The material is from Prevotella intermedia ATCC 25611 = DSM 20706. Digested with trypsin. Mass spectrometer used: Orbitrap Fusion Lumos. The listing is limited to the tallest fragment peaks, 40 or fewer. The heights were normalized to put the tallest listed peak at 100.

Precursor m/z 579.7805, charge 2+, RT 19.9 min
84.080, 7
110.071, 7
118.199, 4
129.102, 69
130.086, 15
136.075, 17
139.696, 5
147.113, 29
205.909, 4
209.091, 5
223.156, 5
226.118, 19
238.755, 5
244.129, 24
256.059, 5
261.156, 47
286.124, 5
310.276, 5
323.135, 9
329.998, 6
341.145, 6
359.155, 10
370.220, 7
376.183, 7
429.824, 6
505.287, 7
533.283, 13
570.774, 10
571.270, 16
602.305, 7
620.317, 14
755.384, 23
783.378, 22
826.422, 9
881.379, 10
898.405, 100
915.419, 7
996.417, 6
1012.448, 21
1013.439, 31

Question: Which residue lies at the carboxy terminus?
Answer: K = lysine.

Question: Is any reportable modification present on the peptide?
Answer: Negative.

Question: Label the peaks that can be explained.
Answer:
84.08	imm(K-NH3)
129.10	y1-H2O
130.09	y1-NH3
136.08	imm(Y)
147.11	y1
244.13	y2-NH3
261.16	y2
359.16	y3-NH3
370.22	b3
376.18	y3
505.29	a4
533.28	b4
570.77	p-H2O²⁺
571.27	p-NH3²⁺
602.31	b5-H2O
620.32	b5
755.38	a6
783.38	b6
881.38	b7-NH3
898.41	b7
1012.45	b8

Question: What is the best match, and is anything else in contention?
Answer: RVNYSYDNK
P(correct): 0.99
Other possibilities: none

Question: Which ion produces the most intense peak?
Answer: m/z 898.405, ion b7, the first 7 residues (RVNYSYD), charge 1+.

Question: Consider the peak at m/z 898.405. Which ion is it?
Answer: The annotation at m/z 898.405 is b7, which stands for the first 7 residues (RVNYSYD), charge 1+.